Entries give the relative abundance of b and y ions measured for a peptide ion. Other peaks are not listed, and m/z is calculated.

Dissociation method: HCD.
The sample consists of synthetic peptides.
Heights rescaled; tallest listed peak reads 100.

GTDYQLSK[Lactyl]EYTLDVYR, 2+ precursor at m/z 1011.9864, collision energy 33
338.182(100) [y2+]
1345.663(35) [y10+]
1458.747(19) [y11+]
1058.515(17) [y8+]
929.473(16) [y7+]
1258.631(15) [y9+]
175.119(12) [y1+]
437.251(11) [y3+]
766.409(9) [y6+]
274.103(7) [b3+]
552.278(6) [y4+]
1586.806(6) [y12+]
665.362(5) [y5+]
565.225(2) [b5+]
437.167(2) [b4+]
159.076(2) [b2+]

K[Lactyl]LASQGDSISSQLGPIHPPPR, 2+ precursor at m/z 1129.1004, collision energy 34
466.277(100) [y4+]
1285.701(21) [y12+]
870.494(20) [y8+]
385.245(18) [b3+]
603.336(17) [y5+]
369.224(15) [y3+]
1657.866(13) [y16+]
1485.817(12) [y14+]
314.207(10) [b2+]
813.473(10) [y7+]
175.119(9) [y1+]
983.578(9) [y9+]
1198.669(9) [y11+]
1791.924(7) [b17+]
972.500(6) [b9+]
972.500(6) [y19++]
1398.785(4) [y13+]
272.172(4) [y2+]
1785.924(4) [y17+]
1943.993(4) [y19+]
1872.956(4) [y18+]
1111.637(3) [y10+]
936.982(3) [y18++]
1600.844(3) [y15+]
772.384(2) [b7+]
600.335(2) [b5+]
472.277(2) [b4+]
743.412(2) [y14++]

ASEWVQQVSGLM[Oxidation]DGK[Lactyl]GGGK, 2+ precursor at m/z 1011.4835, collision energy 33
1094.515(100) [y11+]
575.315(94) [y6+]
318.177(70) [y4+]
474.198(53) [b4+]
1193.583(50) [y12+]
1007.483(46) [y10+]
690.342(46) [y7+]
288.119(46) [b3+]
573.267(41) [b5+]
837.377(25) [y8+]
1321.642(23) [y13+]
1449.700(18) [y14+]
261.156(17) [y3+]
518.293(17) [y5+]
701.325(14) [b6+]
159.076(13) [b2+]
829.384(13) [b7+]
950.461(12) [y9+]
147.113(11) [y1+]
204.134(11) [y2+]
928.452(9) [b8+]
1548.769(5) [y15+]
547.761(4) [y11++]

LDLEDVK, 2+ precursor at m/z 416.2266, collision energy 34
147.113(100) [y1+]
246.181(89) [y2+]
229.118(80) [b2+]
718.362(74) [y6+]
603.335(57) [y5+]
361.208(22) [y3+]
490.251(19) [y4+]

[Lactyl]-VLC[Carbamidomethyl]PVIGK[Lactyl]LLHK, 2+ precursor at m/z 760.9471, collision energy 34
1076.683(100) [y9+]
285.181(47) [b2+]
880.561(40) [y7+]
767.477(39) [y6+]
538.845(22) [y9++]
284.172(13) [y2+]
147.113(11) [y1+]
979.630(11) [y8+]
172.097(9) [b1+]
397.256(8) [y3+]
510.340(8) [y4+]
710.456(6) [y5+]

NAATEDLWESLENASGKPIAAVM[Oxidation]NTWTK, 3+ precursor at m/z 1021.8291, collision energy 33
1247.645(100) [y11+]
186.087(83) [b2+]
257.124(53) [b3+]
1049.508(48) [b20++]
1017.520(36) [y19++]
1082.041(34) [y20++]
1175.081(34) [y21++]
1085.027(21) [b21++]
358.172(20) [b4+]
1037.508(19) [y9+]
1231.623(19) [y22++]
796.366(18) [y6+]
1375.740(17) [y12+]
602.242(16) [b6+]
147.113(16) [y1+]
1439.700(16) [y26++]
1404.181(14) [y25++]
649.330(14) [y5+]
248.160(13) [y2+]
966.471(12) [y8+]
1432.762(12) [y13+]
715.326(11) [b7+]
974.004(11) [y18++]
535.287(9) [y4+]
434.240(8) [y3+]

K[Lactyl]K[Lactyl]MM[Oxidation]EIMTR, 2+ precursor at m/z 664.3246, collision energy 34
927.410(100) [y7+]
401.239(60) [b2+]
1127.526(29) [y8+]
175.119(27) [y1+]
796.369(25) [y6+]
520.291(18) [y4+]
532.280(17) [b3+]
649.334(17) [y5+]
407.207(16) [y3+]
276.167(13) [y2+]
564.267(5) [y8++]
679.315(2) [b4+]

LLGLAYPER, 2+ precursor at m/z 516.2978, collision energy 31
805.420(100) [y7+]
175.119(94) [y1+]
635.315(65) [y5+]
284.197(44) [b3+]
227.175(42) [b2+]
564.278(31) [y4+]
401.214(29) [y3+]
403.214(14) [y7++]
748.399(14) [y6+]
918.504(12) [y8+]
304.162(7) [y2+]
397.281(4) [b4+]
468.318(4) [b5+]
631.381(2) [b6+]
728.434(1) [b7+]

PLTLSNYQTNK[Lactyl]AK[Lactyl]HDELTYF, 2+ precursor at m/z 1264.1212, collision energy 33
312.192(100) [b3+]
211.144(71) [b2+]
924.410(21) [y7+]
789.414(15) [b7+]
512.308(13) [b5+]
425.276(12) [b4+]
329.150(12) [y2+]
1124.526(12) [y8+]
626.351(11) [b6+]
1181.582(9) [b19++]
1738.828(8) [y13+]
1132.563(6) [b10+]
992.984(6) [b16++]
1018.520(6) [b9+]

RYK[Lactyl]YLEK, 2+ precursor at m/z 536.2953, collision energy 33
683.351(100) [b4+]
925.478(98) [b6+]
796.435(86) [b5+]
147.113(63) [y1+]
520.288(49) [b3+]
276.155(25) [y2+]
389.239(10) [y3+]
320.172(5) [b2+]
342.179(4) [b4++]
552.303(4) [y4+]
752.419(4) [y5+]
915.482(3) [y6+]
398.721(2) [b5++]
463.243(1) [b6++]